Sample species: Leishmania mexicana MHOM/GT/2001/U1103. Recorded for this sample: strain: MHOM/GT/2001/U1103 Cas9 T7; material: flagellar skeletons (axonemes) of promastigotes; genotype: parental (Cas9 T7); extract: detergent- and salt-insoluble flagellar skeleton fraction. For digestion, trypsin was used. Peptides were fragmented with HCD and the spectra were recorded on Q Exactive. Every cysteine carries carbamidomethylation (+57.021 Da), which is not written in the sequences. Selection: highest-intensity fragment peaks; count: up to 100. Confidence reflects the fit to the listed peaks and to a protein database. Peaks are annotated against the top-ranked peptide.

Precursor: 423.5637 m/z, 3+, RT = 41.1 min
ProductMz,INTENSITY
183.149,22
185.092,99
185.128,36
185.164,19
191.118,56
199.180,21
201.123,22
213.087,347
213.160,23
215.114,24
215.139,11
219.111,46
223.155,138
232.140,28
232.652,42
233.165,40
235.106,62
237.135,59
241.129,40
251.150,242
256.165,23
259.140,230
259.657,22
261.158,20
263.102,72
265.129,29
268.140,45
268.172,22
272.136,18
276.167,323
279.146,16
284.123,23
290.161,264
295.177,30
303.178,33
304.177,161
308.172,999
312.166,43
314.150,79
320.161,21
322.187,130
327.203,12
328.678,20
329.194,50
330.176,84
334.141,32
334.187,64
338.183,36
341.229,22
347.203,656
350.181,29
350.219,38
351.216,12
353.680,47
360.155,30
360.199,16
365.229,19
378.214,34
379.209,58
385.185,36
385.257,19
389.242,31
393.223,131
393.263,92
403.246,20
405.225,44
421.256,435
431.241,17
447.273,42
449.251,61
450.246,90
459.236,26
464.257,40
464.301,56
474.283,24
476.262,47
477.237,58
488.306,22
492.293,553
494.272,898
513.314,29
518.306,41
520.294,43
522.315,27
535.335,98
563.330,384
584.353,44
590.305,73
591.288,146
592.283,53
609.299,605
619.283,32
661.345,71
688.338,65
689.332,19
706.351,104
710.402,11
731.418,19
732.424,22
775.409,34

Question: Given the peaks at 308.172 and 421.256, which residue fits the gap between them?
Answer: The spacing comes out at 113.084. That corresponds to leucine or isoleucine (L/I), residue mass 113.084.

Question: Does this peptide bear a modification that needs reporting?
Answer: No modification to report.

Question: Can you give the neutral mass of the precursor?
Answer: In daltons, 1267.669, from (m/z − 1.00728) × 3.

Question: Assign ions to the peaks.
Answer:
mz,ion
276.167,y_2
347.203,y_3
494.272,y_4
609.299,y_5
706.351,y_6
353.680,y_6++
308.172,b_3
421.256,b_4
492.293,b_5
563.330,b_6
775.409,b_8
259.140,y_2-NH3
329.194,y_3-H2O
330.176,y_3-NH3
476.262,y_4-H2O
591.288,y_5-H2O
688.338,y_6-H2O
290.161,b_3-H2O
403.246,b_4-H2O
474.283,b_5-H2O
393.263,a_4
464.301,a_5
535.335,a_6
185.092,int. PD-CO
185.128,int. LA
191.118,int. FA-CO
213.087,int. PD
219.111,int. FA
223.155,int. HL-CO
235.106,int. DF-CO
237.135,int. VH
251.150,int. HL
256.165,int. LAA
263.102,int. DF
284.123,int. APD
320.161,int. FAT
322.187,int. HLA
334.141,int. DFA
350.219,int. VHL
360.155,int. PDF
393.223,int. HLAA

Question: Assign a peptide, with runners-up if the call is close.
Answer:
  AVHLAAPDFATR: high

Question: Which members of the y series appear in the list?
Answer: y2, y3, y4, y5 and y6.

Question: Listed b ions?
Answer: b3, b4, b5, b6 and b8.

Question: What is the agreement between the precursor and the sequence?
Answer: m/z (calc) = 423.5630; error = +1.5 ppm.